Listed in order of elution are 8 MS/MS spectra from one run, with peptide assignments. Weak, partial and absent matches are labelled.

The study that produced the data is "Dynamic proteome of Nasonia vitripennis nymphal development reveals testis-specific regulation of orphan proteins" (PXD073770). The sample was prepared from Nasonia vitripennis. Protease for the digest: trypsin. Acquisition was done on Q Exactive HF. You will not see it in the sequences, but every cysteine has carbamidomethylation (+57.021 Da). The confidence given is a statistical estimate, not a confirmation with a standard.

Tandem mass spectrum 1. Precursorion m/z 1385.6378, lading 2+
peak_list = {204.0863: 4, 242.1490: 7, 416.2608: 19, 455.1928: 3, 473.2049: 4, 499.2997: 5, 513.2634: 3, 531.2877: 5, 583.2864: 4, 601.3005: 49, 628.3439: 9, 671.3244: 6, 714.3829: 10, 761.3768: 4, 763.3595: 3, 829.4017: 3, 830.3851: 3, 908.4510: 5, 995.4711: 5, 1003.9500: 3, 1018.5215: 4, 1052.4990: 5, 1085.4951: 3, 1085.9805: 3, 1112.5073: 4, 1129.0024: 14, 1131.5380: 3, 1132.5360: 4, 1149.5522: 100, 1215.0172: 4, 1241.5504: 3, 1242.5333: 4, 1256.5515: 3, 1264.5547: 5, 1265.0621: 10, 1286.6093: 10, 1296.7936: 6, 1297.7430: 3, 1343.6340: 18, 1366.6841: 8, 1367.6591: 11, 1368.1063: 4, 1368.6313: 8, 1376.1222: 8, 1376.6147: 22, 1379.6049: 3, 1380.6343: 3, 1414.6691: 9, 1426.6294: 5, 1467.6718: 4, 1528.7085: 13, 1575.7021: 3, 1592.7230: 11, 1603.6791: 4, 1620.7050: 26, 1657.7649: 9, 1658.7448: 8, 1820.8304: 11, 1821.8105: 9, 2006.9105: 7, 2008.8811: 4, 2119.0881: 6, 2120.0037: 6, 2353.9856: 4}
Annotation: y10 at 1149.5522 | b14 at 1620.7050 | parent-NH3++ at 1376.6147 | y3 at 416.2608 | y12 at 1343.6340 | y19++ at 1129.0024 | y14 at 1528.7085 | y16 at 1820.8304 | y11 at 1286.6093 | y22++ iso1 at 1265.0621 | y15 at 1657.7649 | y13 at 1414.6691 | parent-H2O++ at 1376.1222 | y17 at 2006.9105 | b2 at 242.1490 | y4 at 531.2877 | y22++ at 1264.5547 | y9 at 1052.4990 | y7 at 908.4510 | y8 at 995.4711 | b12 at 1426.6294 | y6 at 761.3768 | b21 at 2353.9856 | b9 at 1112.5073 | b14-NH3 at 1603.6791 | y21++ at 1215.0172 | y10-NH3 at 1132.5360 | b18 at 2008.8811 | y10-H2O at 1131.5380 | y17++ at 1003.9500 | y18++ at 1085.4951 | b5 at 513.2634 | b7 at 763.3595 | b10 at 1241.5504
First choice: LQVGDSYWYENAGHPGSFTEDQLR as its M+1 isotope
Estimated probability: 0.99
Alternative assignments: nothing close
Chemical formula: C123H173N33O41

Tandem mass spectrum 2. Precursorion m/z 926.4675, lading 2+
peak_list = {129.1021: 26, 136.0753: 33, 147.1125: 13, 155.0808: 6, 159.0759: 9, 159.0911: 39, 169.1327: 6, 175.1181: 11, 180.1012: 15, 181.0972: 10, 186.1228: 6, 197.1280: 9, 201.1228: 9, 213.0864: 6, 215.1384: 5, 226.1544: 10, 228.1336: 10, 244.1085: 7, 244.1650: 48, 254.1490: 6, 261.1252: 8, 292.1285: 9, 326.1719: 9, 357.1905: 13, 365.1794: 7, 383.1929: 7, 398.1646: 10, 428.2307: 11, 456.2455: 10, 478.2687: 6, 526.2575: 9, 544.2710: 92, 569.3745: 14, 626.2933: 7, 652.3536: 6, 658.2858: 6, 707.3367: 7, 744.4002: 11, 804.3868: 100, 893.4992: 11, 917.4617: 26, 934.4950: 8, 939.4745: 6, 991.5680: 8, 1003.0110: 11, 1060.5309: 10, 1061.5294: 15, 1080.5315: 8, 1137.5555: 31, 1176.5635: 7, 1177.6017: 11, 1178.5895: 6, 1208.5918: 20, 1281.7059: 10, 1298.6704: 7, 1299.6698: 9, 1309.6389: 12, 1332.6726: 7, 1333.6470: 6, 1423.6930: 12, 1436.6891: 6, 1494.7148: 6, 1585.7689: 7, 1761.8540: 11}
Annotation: y8 at 804.3868 | y6 at 544.2710 | Imm-W at 159.0911 | Imm-Y at 136.0753 | y11 at 1137.5555 | y9 at 917.4617 | y1-H2O at 129.1021 | y12 at 1208.5918 | b3 at 357.1905 | y1 at 147.1125 | y13 at 1309.6389 | y14 at 1423.6930 | b4 at 428.2307 | internal PGGGE at 398.1646 | y6-H2O at 526.2575 | internal AGY at 292.1285 | internal PY at 261.1252 | y10 at 1080.5315 | internal GW at 244.1085 | y7 at 707.3367 | b6-NH3 at 626.2933 | y15 at 1494.7148 | internal PG at 155.0808
First choice: IGWANTAGYIPYPGGGEK as its M+1 isotope
Estimated probability: 0.90
Alternative assignments: nothing close
Chemical formula: C86H123N21O25

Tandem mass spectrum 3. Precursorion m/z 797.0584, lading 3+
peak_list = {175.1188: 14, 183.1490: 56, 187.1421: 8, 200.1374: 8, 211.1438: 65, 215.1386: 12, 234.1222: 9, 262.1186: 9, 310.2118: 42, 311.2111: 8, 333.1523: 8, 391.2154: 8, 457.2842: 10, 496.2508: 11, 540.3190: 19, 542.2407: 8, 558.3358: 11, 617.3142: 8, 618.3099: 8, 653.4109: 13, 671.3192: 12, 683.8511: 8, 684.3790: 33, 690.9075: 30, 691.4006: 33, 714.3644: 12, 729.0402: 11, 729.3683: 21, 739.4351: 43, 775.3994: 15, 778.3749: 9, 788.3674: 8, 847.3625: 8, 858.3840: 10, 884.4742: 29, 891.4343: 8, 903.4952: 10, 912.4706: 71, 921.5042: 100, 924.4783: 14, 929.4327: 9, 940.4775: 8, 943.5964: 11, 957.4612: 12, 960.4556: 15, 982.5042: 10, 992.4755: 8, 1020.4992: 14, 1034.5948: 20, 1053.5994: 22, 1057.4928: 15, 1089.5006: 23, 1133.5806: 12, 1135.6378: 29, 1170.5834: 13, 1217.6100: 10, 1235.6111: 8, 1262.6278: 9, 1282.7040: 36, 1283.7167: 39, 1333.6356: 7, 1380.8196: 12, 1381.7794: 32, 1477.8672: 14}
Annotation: y8 at 1089.5006 | y18+++ iso1 at 729.3683 | b10 at 1057.4928 | y7 at 960.4556 | y1 at 175.1188 | b11 at 1170.5834 | b13++ at 714.3644 | y18+++ at 729.0402 | y9 at 1217.6100 | b8 at 858.3840 | b9 at 929.4327 | b17-H2O++ at 940.4775 | y6 at 847.3625
First choice: SDGREEIAAQLKEIQNDWER as its M+2 isotope
Estimated probability: 0.90
Alternative assignments: nothing close
Chemical formula: C100H159N31O37

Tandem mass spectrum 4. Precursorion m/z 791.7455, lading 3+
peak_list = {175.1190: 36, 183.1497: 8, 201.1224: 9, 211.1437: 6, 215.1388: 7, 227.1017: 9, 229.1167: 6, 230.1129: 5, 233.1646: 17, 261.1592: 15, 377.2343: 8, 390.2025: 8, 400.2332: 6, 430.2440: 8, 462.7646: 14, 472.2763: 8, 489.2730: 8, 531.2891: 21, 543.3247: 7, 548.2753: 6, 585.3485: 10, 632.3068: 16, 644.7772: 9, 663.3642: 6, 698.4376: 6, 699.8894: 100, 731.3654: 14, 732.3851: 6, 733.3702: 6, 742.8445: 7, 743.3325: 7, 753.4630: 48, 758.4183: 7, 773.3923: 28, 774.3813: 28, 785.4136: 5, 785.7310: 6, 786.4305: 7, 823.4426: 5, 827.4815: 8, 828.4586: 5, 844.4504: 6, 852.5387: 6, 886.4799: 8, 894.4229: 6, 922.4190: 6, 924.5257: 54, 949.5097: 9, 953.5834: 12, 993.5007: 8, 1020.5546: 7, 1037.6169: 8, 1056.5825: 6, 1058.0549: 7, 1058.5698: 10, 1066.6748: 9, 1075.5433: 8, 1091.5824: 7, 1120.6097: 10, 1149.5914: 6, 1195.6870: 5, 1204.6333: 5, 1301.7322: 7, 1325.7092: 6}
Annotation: y7 at 753.4630 | y1 at 175.1190 | y9 at 953.5834 | y10 at 1066.6748 | b11-H2O++ at 644.7772 | y7++ at 377.2343 | y4 at 430.2440 | y19++ at 1058.0549 | y5 at 543.3247 | y8 at 852.5387 | parent-NH3+++ at 785.7310 | parent-H2O+++ at 785.4136 | a2 at 230.1129 | y11 at 1195.6870
First choice: QEFSNYLTGHELTVPLLSAPR as its M+1 isotope
Estimated probability: 0.60
Alternative assignments: QEFSN[+0.9840]YLTGHELTVPLLSAPR, probability 0.15; Q[+0.9840]EFSNYLTGHELTVPLLSAPR, probability 0.10
A deamidated peptide is hard to tell from a heavier isotope of the unmodified one.

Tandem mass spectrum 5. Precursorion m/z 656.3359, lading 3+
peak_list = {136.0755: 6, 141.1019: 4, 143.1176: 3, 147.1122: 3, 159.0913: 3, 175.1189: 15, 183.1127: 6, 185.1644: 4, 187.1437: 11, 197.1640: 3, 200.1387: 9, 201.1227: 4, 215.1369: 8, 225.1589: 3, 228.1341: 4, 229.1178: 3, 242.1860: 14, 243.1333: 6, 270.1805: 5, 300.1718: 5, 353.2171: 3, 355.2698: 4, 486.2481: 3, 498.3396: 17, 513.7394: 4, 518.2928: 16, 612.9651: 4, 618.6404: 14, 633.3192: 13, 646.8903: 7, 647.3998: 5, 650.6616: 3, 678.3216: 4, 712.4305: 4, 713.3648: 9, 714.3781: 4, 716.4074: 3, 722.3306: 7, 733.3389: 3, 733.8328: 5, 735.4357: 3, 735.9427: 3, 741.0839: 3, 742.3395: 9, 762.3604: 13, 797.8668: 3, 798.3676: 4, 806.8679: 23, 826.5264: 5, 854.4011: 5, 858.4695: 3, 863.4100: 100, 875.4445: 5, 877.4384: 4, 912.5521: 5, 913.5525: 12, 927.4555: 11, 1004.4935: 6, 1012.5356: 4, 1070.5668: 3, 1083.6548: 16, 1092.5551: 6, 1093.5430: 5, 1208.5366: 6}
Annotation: y14++ at 863.4100 | y13++ at 806.8679 | y4 at 518.2928 | y1 at 175.1189 | y15+++ at 618.6404 | b2 at 242.1860 | y5 at 633.3192 | y6 at 762.3604 | internal TL-CO at 187.1437 | y15++ at 927.4555 | y12++ at 742.3395 | internal TL at 215.1369 | internal LE at 243.1333 | y8 at 1004.4935 | b9 at 1092.5551 | y14-H2O++ at 854.4011 | y7 at 875.4445 | y12-NH3++ at 733.8328 | b3 at 355.2698 | y11++ at 678.3216 | y13-H2O++ iso1 at 798.3676 | y12-H2O++ at 733.3389 | y13-H2O++ at 797.8668 | parent-NH3+++ at 650.6616 | b2-NH3 at 225.1589
First choice: LKLEQTLDELEDTLER with a sodium ion in place of a proton (+21.982 Da); the site is not settled
Estimated probability: 0.90
Alternative assignments: nothing close

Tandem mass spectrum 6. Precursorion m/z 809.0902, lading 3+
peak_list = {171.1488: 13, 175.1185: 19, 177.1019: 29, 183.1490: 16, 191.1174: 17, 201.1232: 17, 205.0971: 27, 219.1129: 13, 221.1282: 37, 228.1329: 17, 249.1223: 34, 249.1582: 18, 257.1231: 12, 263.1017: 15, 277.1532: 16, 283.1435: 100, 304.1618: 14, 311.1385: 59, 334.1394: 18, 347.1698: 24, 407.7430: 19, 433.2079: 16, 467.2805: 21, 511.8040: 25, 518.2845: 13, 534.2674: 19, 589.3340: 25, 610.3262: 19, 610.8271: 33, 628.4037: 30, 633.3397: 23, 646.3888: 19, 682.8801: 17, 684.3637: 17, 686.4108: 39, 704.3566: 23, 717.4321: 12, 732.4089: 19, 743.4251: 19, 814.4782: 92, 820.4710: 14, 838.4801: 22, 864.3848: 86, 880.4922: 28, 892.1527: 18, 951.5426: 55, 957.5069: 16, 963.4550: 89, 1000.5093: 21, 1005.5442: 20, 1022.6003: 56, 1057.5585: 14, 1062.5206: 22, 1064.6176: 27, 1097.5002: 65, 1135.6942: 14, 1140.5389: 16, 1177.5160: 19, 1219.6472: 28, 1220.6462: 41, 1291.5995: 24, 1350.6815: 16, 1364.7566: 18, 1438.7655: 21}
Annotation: a2 at 283.1435 | b2 at 311.1385 | y9 at 951.5426 | y6 at 686.4108 | y8 at 880.4922 | y10 at 1064.6176 | y13 at 1438.7655 | y20++ at 1000.5093
First choice: YFLSGGFGGVCTILAGHPLDTIK as its M+2 isotope
Estimated probability: 0.90
Alternative assignments: nothing close
Chemical formula: C112H171N27O31S

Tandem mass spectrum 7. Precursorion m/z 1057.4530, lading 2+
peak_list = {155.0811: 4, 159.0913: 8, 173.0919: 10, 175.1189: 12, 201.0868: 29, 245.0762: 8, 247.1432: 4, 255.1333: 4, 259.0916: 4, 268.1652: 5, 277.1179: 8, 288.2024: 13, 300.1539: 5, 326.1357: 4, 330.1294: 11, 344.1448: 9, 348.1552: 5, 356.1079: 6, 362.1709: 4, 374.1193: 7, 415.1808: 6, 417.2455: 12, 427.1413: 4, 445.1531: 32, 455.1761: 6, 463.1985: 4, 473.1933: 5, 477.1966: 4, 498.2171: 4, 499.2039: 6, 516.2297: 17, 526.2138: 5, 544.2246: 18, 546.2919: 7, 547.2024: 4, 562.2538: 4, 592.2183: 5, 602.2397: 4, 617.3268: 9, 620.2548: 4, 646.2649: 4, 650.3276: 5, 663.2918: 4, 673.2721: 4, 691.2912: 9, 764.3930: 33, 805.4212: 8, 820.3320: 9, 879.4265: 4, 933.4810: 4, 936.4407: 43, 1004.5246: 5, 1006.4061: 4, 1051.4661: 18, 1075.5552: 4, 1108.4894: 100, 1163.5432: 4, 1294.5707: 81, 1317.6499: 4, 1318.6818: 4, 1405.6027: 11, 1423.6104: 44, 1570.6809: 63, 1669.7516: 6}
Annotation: y10 at 1108.4894 | y11 at 1294.5707 | y13 at 1570.6809 | y12 at 1423.6104 | y8 at 936.4407 | y6 at 764.3930 | b4 at 445.1531 | b2 at 201.0868 | b5 at 544.2246 | y9 at 1051.4661 | a5 at 516.2297 | y2 at 288.2024 | y1 at 175.1189 | y3 at 417.2455 | y12-H2O at 1405.6027 | b3 at 330.1294 | a2 at 173.0919 | b6 at 691.2912 | y5 at 617.3268 | internal EDV at 344.1448 | b7 at 820.3320 | Imm-W at 159.0913 | internal ED at 245.0762 | internal FE at 277.1179 | internal EED at 374.1193 | y4 at 546.2919 | internal EED-H2O at 356.1079 | y14 at 1669.7516 | b5-H2O at 526.2138 | internal FAE at 348.1552 | y7 at 879.4265 | internal DVF at 362.1709 | b8 at 1006.4061 | internal VF at 247.1432 | internal FEW at 463.1985 | internal EDV-H2O at 326.1357 | b4-H2O at 427.1413 | internal EE at 259.0916 | internal FAEE at 477.1966
First choice: AEEDVFEWGDGDFAEELR
Estimated probability: 0.99
Alternative assignments: nothing close
Chemical formula: C93H128N22O35

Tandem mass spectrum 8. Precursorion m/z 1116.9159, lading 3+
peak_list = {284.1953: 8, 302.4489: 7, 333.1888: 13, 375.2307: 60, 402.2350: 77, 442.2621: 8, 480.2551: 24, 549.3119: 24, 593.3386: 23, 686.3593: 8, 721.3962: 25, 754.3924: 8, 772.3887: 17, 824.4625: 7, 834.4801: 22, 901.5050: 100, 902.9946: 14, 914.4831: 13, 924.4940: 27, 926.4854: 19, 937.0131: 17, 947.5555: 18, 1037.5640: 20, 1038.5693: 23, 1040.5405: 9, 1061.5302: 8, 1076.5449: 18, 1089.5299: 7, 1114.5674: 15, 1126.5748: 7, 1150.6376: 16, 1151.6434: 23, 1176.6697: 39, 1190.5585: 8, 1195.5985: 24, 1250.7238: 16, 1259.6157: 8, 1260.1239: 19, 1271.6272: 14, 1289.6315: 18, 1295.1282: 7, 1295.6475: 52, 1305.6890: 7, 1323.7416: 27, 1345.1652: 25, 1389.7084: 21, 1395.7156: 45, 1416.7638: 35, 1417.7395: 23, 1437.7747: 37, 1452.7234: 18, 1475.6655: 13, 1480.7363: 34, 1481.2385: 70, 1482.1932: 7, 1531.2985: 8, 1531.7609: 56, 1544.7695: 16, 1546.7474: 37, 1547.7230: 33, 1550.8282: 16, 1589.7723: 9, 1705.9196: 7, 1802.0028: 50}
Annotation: y16++ at 901.5050 | y16 at 1802.0028 | y10 at 1176.6697 | b14 at 1546.7474 | y12 at 1437.7747 | y11 at 1323.7416 | y6 at 721.3962 | y4 at 480.2551 | y5 at 593.3386 | y7 at 834.4801 | b11 at 1289.6315 | y8 at 947.5555 | y17++ at 937.0131 | b11-H2O at 1271.6272 | b8 at 914.4831 | b13 at 1475.6655 | y3 at 333.1888 | b6 at 686.3593 | b10 at 1190.5585 | y14++ at 824.4625
First choice: LVTDKELDEM[+15.9949]VGEAPGPINFTQLLQLFASR as its M+1 isotope
Estimated probability: 0.99
Alternative assignments: nothing close
Chemical formula: C149H239N37O48S